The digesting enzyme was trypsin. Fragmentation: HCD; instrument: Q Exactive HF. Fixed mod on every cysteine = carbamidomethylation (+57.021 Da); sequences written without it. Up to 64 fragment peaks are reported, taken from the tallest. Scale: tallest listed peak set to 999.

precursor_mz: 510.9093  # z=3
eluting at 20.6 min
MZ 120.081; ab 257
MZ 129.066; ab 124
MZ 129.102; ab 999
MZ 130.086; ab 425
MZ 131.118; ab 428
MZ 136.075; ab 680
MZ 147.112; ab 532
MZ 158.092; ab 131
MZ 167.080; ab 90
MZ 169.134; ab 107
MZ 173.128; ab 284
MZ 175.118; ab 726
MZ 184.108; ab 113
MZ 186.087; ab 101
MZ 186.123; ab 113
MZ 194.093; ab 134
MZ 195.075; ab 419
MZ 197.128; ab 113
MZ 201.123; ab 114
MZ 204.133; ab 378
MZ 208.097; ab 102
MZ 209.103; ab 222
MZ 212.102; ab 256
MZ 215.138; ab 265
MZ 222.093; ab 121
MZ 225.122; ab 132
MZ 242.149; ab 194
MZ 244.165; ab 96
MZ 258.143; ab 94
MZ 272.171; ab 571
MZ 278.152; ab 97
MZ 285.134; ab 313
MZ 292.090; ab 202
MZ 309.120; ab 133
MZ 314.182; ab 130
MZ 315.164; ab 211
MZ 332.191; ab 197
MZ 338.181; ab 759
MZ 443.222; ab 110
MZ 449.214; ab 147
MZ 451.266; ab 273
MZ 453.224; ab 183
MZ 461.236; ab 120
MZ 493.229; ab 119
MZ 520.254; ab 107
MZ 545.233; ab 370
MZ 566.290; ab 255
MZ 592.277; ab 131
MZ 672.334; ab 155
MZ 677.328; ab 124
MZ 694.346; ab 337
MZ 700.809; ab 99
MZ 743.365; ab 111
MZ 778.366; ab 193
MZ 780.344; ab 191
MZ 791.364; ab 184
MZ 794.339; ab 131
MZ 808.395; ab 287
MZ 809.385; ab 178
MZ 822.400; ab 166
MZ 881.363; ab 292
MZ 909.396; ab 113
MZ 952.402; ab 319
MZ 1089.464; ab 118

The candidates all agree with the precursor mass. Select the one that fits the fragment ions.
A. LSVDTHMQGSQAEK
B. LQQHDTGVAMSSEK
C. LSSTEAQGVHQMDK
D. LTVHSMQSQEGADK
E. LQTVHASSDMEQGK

The answer is E. In terms of matched b and y ions, the counts are 2 for A, 3 for B, 2 for C, 3 for D and 11 for E.

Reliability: 99%
Fragment assignments: y1-18 at 129.102, y1-17 at 130.086, y1 at 147.112, y2-18 at 186.123, y2 at 204.133, b2-17 at 225.122, b2 at 242.149, y3-18 at 314.182, y3-17 at 315.164, y3 at 332.191, y4-18 at 443.222, y4 at 461.236, y10^2 at 545.233, y5 at 592.277, y13-17^2 at 700.809, y7 at 794.339, y8 at 881.363, y9 at 952.402, y10 at 1089.464
Probable co-eluting peptide: NPNQDIYR/2 at m/z 510.25, with y1 at 175.118, b2 at 212.102, y2 at 338.181, y3 at 451.266, y4 at 566.290, y5 at 694.346, y6 at 808.395